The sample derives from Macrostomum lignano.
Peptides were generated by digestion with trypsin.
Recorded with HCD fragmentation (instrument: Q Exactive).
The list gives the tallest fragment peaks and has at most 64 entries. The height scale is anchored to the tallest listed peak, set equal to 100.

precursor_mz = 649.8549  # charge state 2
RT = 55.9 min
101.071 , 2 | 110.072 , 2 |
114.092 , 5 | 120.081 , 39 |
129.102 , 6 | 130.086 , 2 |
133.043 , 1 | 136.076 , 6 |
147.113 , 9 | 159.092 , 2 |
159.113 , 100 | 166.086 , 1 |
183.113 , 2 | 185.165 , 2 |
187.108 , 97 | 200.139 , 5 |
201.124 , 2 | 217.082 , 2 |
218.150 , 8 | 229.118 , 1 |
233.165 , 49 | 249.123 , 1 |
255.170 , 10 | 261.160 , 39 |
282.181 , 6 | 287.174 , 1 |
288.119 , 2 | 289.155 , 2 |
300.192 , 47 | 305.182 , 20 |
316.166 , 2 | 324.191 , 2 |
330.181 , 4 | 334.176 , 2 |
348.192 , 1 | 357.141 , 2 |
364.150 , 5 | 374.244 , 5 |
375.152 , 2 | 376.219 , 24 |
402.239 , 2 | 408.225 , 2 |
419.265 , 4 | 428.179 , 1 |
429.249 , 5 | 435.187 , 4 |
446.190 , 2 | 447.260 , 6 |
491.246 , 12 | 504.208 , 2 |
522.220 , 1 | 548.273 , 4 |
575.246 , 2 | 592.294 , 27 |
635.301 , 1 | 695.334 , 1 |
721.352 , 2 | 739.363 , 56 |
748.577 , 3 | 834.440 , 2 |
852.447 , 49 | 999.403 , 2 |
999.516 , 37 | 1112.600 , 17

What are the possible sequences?
SVLFLFTDASAK (0.99)

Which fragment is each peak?
120.081 = immonium F, 129.102 = y1-H2O, 130.086 = y1-NH3, 147.113 = y1, 159.113 = a2, 187.108 = b2, 200.139 = y2-H2O, 201.124 = y2-NH3, 217.082 = internal TD, 218.150 = y2, 233.165 = internal LF-CO, 249.123 = internal FT, 261.160 = internal LF, 282.181 = b3-H2O, 287.174 = y3-H2O, 288.119 = internal TDA, 300.192 = b3, 305.182 = y3, 364.150 = internal FTD, 374.244 = internal LFL, 375.152 = internal TDAS, 376.219 = y4, 408.225 = internal FLF, 419.265 = a4, 429.249 = b4-H2O, 435.187 = internal FTDA, 447.260 = b4, 491.246 = y5, 592.294 = y6, 721.352 = y7-H2O, 739.363 = y7, 834.440 = y8-H2O, 852.447 = y8, 999.516 = y9, 1112.600 = y10

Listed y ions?
y1, y2, y3, y4, y5, y6, y7, y8, y9 and y10.

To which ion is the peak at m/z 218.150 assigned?
The ion y2 accounts for m/z 218.150: the last 2 residues (AK), charge 1+.